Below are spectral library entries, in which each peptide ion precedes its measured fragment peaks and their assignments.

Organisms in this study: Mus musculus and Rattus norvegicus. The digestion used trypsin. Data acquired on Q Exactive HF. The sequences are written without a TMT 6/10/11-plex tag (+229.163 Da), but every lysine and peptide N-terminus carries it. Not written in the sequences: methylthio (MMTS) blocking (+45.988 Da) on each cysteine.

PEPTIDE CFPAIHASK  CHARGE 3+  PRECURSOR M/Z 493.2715
mass=110.071; y=999; id=H immonium
mass=115.050; y=43
mass=115.086; y=39
mass=120.080; y=287; id=F immonium
mass=141.101; y=48; id=internal PA-CO
mass=157.060; y=67
mass=166.060; y=58
mass=169.096; y=43; id=internal PA
mass=173.148; y=39
mass=175.070; y=120
mass=175.118; y=160
mass=183.112; y=58
mass=184.071; y=62
mass=188.159; y=48
mass=200.138; y=57
mass=203.065; y=26
mass=209.102; y=59; id=internal HA
mass=212.065; y=53
mass=229.091; y=55
mass=230.169; y=674; id=cleaved tag
mass=234.122; y=25
mass=251.148; y=62; id=internal IH
mass=255.143; y=103
mass=257.138; y=50
mass=272.169; y=98
mass=280.128; y=39
mass=315.257; y=66
mass=334.159; y=99
mass=335.673; y=89
mass=336.203; y=131; id=y4++
mass=343.252; y=137
mass=351.169; y=106; id=a1
mass=358.262; y=57; id=y1-H2O
mass=369.186; y=48
mass=376.273; y=197; id=y1
mass=379.164; y=313; id=b1
mass=381.164; y=70
mass=386.212; y=62
mass=392.214; y=61
mass=400.145; y=52
mass=440.268; y=44
mass=441.219; y=41
mass=456.336; y=67
mass=463.305; y=281; id=y2
mass=498.238; y=180; id=a2
mass=526.232; y=311; id=b2
mass=533.280; y=210
mass=534.342; y=425; id=y3
mass=570.259; y=25
mass=585.377; y=105
mass=620.268; y=25
mass=623.285; y=58; id=b3
mass=643.432; y=102
mass=666.328; y=89; id=a4
mass=667.306; y=76
mass=670.339; y=131
mass=671.399; y=138; id=y4
mass=694.321; y=351; id=b4
mass=779.410; y=91; id=a5
mass=783.421; y=46
mass=807.404; y=262; id=b5
mass=813.485; y=75
mass=871.432; y=87
mass=932.417; y=59
Assignment confidence: 0.99

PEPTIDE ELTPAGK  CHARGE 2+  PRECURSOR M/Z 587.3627
mass=110.071; y=40
mass=113.070; y=21
mass=116.070; y=21
mass=136.075; y=32
mass=146.095; y=24
mass=169.096; y=23; id=internal PA
mass=171.076; y=25
mass=173.149; y=53
mass=175.118; y=123
mass=176.159; y=34
mass=186.152; y=33
mass=188.159; y=132
mass=199.107; y=23; id=internal TP
mass=226.117; y=25; id=internal PAG
mass=229.166; y=40
mass=230.169; y=999; id=cleaved tag
mass=331.216; y=331; id=a1
mass=358.208; y=38
mass=359.210; y=751; id=b1
mass=376.272; y=178; id=y1
mass=433.296; y=105; id=y2
mass=444.300; y=127; id=a2
mass=472.295; y=246; id=b2
mass=504.332; y=53; id=y3
mass=516.516; y=29
mass=522.264; y=30
mass=529.319; y=77
mass=545.347; y=103; id=a3
mass=554.821; y=40
mass=555.326; y=98; id=b3-H2O
mass=565.353; y=105
mass=573.341; y=323; id=b3
mass=601.385; y=538; id=y4
mass=702.434; y=119; id=y5
mass=801.943; y=40
mass=815.519; y=138; id=y6
mass=1015.598; y=150
mass=1016.595; y=230
Assignment confidence: 0.99

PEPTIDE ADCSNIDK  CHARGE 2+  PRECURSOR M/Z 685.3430
mass=110.070; y=17
mass=120.080; y=45
mass=136.074; y=28
mass=158.091; y=24
mass=169.132; y=56
mass=173.148; y=24
mass=175.118; y=107
mass=175.155; y=38
mass=176.159; y=50
mass=186.152; y=97
mass=188.159; y=179
mass=197.127; y=28
mass=226.117; y=27
mass=230.158; y=35
mass=230.169; y=921; id=cleaved tag
mass=230.186; y=27
mass=233.130; y=107
mass=262.149; y=95
mass=273.210; y=127; id=a1
mass=301.205; y=95; id=b1
mass=303.221; y=31
mass=315.257; y=26
mass=331.215; y=36
mass=344.246; y=29
mass=359.025; y=28
mass=376.273; y=458; id=y1
mass=377.176; y=57
mass=416.232; y=318; id=b2
mass=444.297; y=32
mass=494.810; y=39
mass=506.318; y=33
mass=513.311; y=47
mass=515.337; y=47
mass=558.826; y=39
mass=559.328; y=41
mass=563.338; y=31
mass=565.226; y=50; id=b3
mass=637.862; y=111
mass=638.363; y=226
mass=648.702; y=44
mass=663.039; y=131
mass=663.377; y=999
mass=663.711; y=678
mass=664.045; y=142
mass=676.336; y=51; id=prec-H2O++
mass=676.839; y=56; id=prec-H2O++ M+1
mass=678.705; y=32
mass=701.410; y=45
mass=713.395; y=89
mass=766.300; y=92; id=b5
mass=772.414; y=37
mass=846.442; y=107
mass=915.993; y=37
mass=917.504; y=50
mass=947.993; y=94
mass=954.450; y=155; id=y6
mass=994.408; y=282; id=b7
mass=1211.550; y=131
mass=1212.550; y=228
mass=1214.561; y=139
mass=1215.559; y=148
Assignment confidence: 0.95

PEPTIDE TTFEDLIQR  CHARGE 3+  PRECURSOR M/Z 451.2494
mass=112.086; y=66; id=R-NH3 immonium
mass=115.086; y=21
mass=116.070; y=72
mass=120.080; y=999; id=F immonium
mass=154.060; y=77
mass=158.091; y=92; id=y1-NH3
mass=171.087; y=23
mass=173.149; y=35
mass=175.118; y=444; id=y1
mass=176.158; y=28
mass=181.059; y=18
mass=183.112; y=16
mass=188.159; y=22
mass=194.131; y=17
mass=199.070; y=27
mass=199.179; y=60
mass=201.122; y=179; id=internal DL-CO
mass=225.121; y=17
mass=225.133; y=22
mass=226.117; y=20
mass=227.065; y=102; id=internal ED-H2O
mass=227.101; y=30
mass=229.118; y=44; id=internal DL
mass=230.169; y=430; id=cleaved tag
mass=242.148; y=36; id=internal IQ
mass=245.076; y=35; id=internal ED
mass=245.599; y=16
mass=252.096; y=35
mass=259.195; y=23
mass=268.139; y=69
mass=269.123; y=67
mass=286.150; y=175; id=y2-NH3
mass=287.189; y=111
mass=294.143; y=27
mass=303.175; y=545; id=y2
mass=303.220; y=157; id=a1
mass=313.204; y=29
mass=329.235; y=20
mass=331.216; y=341; id=b1
mass=360.241; y=59
mass=370.226; y=18
mass=376.273; y=23
mass=381.222; y=21
mass=388.237; y=182
mass=399.232; y=31; id=y3-NH3
mass=404.268; y=199; id=a2
mass=414.253; y=202; id=b2-H2O
mass=416.230; y=24
mass=416.259; y=628; id=y3
mass=432.263; y=719; id=b2
mass=447.344; y=23
mass=529.342; y=283; id=y4
mass=535.304; y=32
mass=551.336; y=239; id=a3
mass=556.362; y=24
mass=578.326; y=20
mass=579.330; y=439; id=b3
mass=644.369; y=305; id=y5
mass=680.377; y=54; id=a4
mass=708.373; y=164; id=b4
mass=755.401; y=68; id=y6-H2O
mass=773.408; y=116; id=y6
mass=823.398; y=585; id=b5
mass=936.482; y=30; id=b6
Assignment confidence: 0.99

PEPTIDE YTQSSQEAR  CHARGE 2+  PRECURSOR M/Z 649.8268
mass=115.086; y=67
mass=116.070; y=80
mass=119.081; y=65
mass=136.075; y=162; id=Y immonium
mass=158.091; y=133; id=y1-NH3
mass=175.118; y=497; id=y1
mass=178.086; y=84
mass=216.096; y=131; id=internal QS
mass=221.897; y=101
mass=230.169; y=999; id=cleaved tag
mass=246.155; y=725; id=y2
mass=365.237; y=120; id=a1
mass=376.273; y=155
mass=393.231; y=204; id=b1
mass=494.280; y=208; id=b2
mass=640.819; y=148; id=prec-H2O++
mass=697.175; y=149
mass=709.363; y=172; id=b4
mass=888.309; y=140
mass=906.424; y=367; id=y8
mass=1053.503; y=468; id=b7
mass=1141.524; y=190
mass=1143.528; y=212
Assignment confidence: 0.99

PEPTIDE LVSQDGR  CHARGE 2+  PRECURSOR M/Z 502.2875
mass=110.059; y=12
mass=112.086; y=87; id=R-NH3 immonium
mass=113.071; y=16
mass=115.086; y=81
mass=116.070; y=121
mass=154.049; y=17
mass=154.374; y=15
mass=157.132; y=18
mass=158.091; y=262; id=y1-NH3
mass=158.130; y=25
mass=160.142; y=17
mass=172.107; y=26
mass=173.091; y=72
mass=173.149; y=33
mass=175.118; y=239; id=y1
mass=181.060; y=19
mass=186.152; y=42
mass=188.159; y=40
mass=189.086; y=26
mass=197.127; y=157
mass=198.086; y=31; id=internal SQ-H2O
mass=215.112; y=100; id=y2-NH3
mass=215.138; y=197
mass=216.096; y=65; id=internal SQ
mass=217.080; y=35
mass=225.122; y=43
mass=230.169; y=527; id=cleaved tag
mass=231.095; y=23
mass=232.139; y=999; id=y2
mass=241.080; y=29
mass=243.133; y=30
mass=259.090; y=20
mass=269.122; y=31
mass=314.095; y=21
mass=315.257; y=146; id=a1
mass=331.122; y=28; id=internal SQD
mass=343.252; y=267; id=b1
mass=354.163; y=23
mass=356.152; y=22
mass=374.164; y=24
mass=391.191; y=150
mass=442.320; y=172; id=b2
mass=504.275; y=124
mass=529.350; y=73; id=b3
mass=546.380; y=29
mass=562.254; y=40; id=y5
mass=633.317; y=148
mass=657.409; y=74; id=b4
mass=661.322; y=111; id=y6
mass=762.357; y=147
mass=772.436; y=677; id=b5
mass=845.440; y=93
mass=846.439; y=192
mass=848.454; y=137
Assignment confidence: 0.99